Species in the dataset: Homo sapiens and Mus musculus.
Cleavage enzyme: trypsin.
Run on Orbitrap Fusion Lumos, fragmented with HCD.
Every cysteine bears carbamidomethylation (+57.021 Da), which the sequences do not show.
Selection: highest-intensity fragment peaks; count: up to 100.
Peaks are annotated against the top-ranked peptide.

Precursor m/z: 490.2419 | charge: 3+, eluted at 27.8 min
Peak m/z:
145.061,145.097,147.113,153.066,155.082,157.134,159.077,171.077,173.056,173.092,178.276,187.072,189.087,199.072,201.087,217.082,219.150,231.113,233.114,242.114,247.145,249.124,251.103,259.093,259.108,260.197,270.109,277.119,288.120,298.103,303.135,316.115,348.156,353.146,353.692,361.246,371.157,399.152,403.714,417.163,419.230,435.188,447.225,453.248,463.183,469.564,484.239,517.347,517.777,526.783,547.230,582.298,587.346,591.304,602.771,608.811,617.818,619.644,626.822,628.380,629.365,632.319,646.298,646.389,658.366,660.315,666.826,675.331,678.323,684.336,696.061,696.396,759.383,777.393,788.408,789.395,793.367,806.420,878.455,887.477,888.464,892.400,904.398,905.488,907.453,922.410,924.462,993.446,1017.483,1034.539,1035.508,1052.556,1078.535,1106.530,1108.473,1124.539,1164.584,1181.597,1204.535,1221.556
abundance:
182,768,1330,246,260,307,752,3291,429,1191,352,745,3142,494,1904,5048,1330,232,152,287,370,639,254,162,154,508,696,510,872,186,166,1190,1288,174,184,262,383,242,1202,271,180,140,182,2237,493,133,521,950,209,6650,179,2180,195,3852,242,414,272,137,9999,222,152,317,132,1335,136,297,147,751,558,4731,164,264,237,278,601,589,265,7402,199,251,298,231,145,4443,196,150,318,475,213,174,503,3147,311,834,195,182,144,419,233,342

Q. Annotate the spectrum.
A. 147.11 y1; 159.08 internal-DA-CO; 173.09 internal-AE-CO; 187.07 internal-DA; 189.09 a2; 199.07 b2-H2O; 201.09 internal-AE; 217.08 b2; 219.15 internal-FV-CO; 247.15 internal-FV; 249.12 internal-EF-CO; 259.11 internal-EF-H2O; 260.20 y2; 270.11 b3-H2O; 277.12 internal-EF; 288.12 b3; 298.10 internal-DAE-H2O; 316.12 internal-DAE; 348.16 internal-AEF; 361.25 y3; 399.15 b4-H2O; 403.71 y6^2; 417.16 b4; 447.23 internal-AEFV; 453.25 y7^2; 463.18 internal-DAEF; 484.24 precursor-H2O^3; 517.35 y4; 517.78 y8-H2O^2; 526.78 y8^2; 547.23 internal-CERT; 582.30 y9-H2O^2; 591.30 y9^2; 617.82 y10-H2O^2; 626.82 y10^2; 628.38 y5-H2O; 629.37 y5-NH3; 646.39 y5; 675.33 y11-H2O^2; 684.34 y11^2; 788.41 y6-H2O; 789.40 y6-NH3; 806.42 y6; 887.48 y7-H2O; 888.46 y7-NH3; 905.49 y7; 1034.54 y8-H2O; 1052.56 y8; 1108.47 b9; 1164.58 y9-NH3; 1181.60 y9

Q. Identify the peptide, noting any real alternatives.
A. TDAEFVCERTLK, probability 0.99

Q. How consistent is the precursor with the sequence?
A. m/z (calc) = 490.2415; error = +0.7 ppm.